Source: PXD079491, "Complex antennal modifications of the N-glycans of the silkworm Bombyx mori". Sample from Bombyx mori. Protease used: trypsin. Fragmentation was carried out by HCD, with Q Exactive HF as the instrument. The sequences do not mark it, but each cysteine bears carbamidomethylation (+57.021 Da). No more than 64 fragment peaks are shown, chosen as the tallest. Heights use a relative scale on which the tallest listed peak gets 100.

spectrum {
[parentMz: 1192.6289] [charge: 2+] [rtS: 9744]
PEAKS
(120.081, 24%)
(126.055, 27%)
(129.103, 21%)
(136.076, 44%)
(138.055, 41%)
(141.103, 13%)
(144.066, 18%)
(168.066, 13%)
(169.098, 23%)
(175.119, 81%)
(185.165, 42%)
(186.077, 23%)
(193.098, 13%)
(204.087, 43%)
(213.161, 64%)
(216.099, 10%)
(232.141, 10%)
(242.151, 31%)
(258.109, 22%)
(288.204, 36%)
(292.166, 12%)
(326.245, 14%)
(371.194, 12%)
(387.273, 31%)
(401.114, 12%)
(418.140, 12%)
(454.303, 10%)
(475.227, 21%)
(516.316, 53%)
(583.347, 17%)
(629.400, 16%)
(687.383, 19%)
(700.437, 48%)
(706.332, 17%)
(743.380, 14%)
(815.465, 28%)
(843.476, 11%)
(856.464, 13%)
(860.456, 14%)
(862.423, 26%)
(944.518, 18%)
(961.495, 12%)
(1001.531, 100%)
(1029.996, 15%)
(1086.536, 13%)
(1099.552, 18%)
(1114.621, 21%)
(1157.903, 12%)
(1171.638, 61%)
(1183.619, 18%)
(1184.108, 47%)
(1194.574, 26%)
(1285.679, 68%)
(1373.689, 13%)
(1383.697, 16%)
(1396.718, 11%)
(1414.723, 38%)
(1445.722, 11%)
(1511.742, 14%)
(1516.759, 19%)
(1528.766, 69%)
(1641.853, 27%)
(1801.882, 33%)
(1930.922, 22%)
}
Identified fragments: y1 at 175.119; y2 at 288.204; y3 at 387.273; y4 at 516.316; y5 at 629.400; y6 at 700.437; y7 at 815.465; y9 at 1001.531; y10 at 1114.621; y11 at 1171.638; y12 at 1285.679; y13 at 1414.723; y14 at 1528.766; y15 at 1641.853; y16 at 1801.882; y17 at 1930.922; y18(2+) at 1029.996; y19(2+) at 1086.536; b2 at 213.161; b3 at 326.245; b4 at 454.303; b5 at 583.347; b6 at 743.380; b7 at 856.464; b9 at 1099.552; b12 at 1383.697; y13-H2O at 1396.718; y14-NH3 at 1511.742; a2 at 185.165; precursor-H2O(2+) at 1183.619; precursor-NH3(2+) at 1184.108; int IQ at 242.151; int QE at 258.109; int IQE at 371.194; int QEC at 418.140
Peptide: VLIQECLNENGLGEDAIEVIR
Assignment confidence: high
Theoretical neutral mass: 2383.2053 Da
Share of listed intensity explained: 67%
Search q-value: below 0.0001
Order not shown by the fragments: V1-L2, G13-E14